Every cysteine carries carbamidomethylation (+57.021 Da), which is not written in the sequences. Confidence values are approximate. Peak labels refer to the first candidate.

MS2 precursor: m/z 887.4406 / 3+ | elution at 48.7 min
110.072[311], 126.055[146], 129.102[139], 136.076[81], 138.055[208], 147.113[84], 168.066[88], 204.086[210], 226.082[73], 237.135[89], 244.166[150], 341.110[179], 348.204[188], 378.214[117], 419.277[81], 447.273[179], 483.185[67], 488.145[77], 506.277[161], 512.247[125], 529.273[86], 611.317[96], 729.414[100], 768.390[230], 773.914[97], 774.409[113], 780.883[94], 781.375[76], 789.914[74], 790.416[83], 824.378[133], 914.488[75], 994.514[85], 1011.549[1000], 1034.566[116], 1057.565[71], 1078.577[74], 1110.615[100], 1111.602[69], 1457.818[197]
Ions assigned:
147.113  y1
244.166  y2
914.488  y8
1011.549  y9
506.277  y9(2+)
1110.615  y10
1457.818  y13
729.414  y13(2+)
1034.566  y19(2+)
129.102  y1-H2O
994.514  y9-NH3
226.082  b2-H2O
341.110  b3-H2O
488.145  b4-H2O
237.135  internal-HV
348.204  internal-PIH
447.273  internal-VPIH
512.247  internal-PSNNV
611.317  internal-PSNNVV
110.072  imm H
Putative IDs:
1. ENDM[+15.9949]SPSNNVVPIHVPPTTENKPK (0.90)
Modified residues: oxidation on M4
Molecular formula: C113H182N32O40S
Error: +3.3 ppm
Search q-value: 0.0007
Protein: Ras-related protein Rab-11A (RAB11A, P62491)
Residues: 186-209
Taxon: Homo sapiens
Observed mass: 2659.300 Da
Order not shown by the fragments: E1-S5, P6-V11, P12-H14, P17-K22

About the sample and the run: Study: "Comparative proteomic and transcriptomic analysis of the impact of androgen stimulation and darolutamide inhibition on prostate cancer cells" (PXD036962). Biological source: Homo sapiens. Experimental condition: strain: VCaP; material: prostate cancer cell line. Digest: trypsin. Run on Q Exactive Plus, fragmented with HCD.